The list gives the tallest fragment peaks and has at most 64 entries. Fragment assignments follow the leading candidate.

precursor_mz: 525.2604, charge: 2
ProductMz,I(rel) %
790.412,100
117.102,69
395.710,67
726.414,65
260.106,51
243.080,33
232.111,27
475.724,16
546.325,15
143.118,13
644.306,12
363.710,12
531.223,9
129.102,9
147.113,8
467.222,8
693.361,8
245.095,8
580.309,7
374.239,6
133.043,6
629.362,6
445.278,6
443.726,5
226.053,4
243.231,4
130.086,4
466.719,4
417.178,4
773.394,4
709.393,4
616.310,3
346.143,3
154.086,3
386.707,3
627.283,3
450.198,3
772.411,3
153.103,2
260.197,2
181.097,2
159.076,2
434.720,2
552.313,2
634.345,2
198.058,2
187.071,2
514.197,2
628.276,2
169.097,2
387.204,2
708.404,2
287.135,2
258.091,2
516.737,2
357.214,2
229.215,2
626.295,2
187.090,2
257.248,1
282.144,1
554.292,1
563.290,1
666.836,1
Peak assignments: 147.113 (y1 +K); 260.197 (y2 +I); 374.239 (y3 +N); 445.278 (y4 +A); 546.325 (y5 +T); 693.361 (y6 +M(ox)); 790.412 (y7 +P); 395.710 (y7++); 475.724 (y8++ +C(cam)); 260.106 (b2 +VC(cam)); 129.102 (y1-H2O); 130.086 (y1-NH3); 357.214 (y3-NH3); 629.362 (y6-CH4SO); 726.414 (y7-CH4SO); 773.394 (y7-NH3); 363.710 (y7-CH4SO++); 386.707 (y7-H2O++); 443.726 (y8-CH4SO++); 466.719 (y8-H2O++); 232.111 (a2); 245.095 (int(PM(ox))); 258.091 (int(C(cam)P)); 287.135 (int(TAN)); 346.143 (int(PM(ox)T)); 417.178 (int(PM(ox)TA)); 531.223 (int(PM(ox)TAN)); 644.306 (int(PM(ox)TANI)); 133.043 (Imm-C(cam))
Leading candidate: VC(cam)PM(ox)TANIK [99%]
Mods: carbamidomethylation on C2 and oxidation on M4 | Formula: C43H76N12O14S2 | Precursor mass error: +1.6 ppm | Bond coverage: 8 of 8 | Protein match: Inorganic pyrophosphatase (ppa, A0AAW9D400) | Protein's organism: Burkholderia thailandensis | Measured neutral mass: 1048.506 Da | Residues the ladder does not order: none

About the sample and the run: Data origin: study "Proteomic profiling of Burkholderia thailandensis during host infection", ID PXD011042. Species in the dataset: Homo sapiens and Burkholderia thailandensis. Click reaction with biotin-alkyne and streptavidin enrichment; short SDS-PAGE lane cut into 10 bands, in-gel trypsin digestion; nanoLC C18 coupled to Q Exactive, data-dependent top-15, label-free spectral counting. Experimental condition: extract: total lysate (input); fraction: gel band 9. Digested with trypsin. MS/MS acquired on Q Exactive.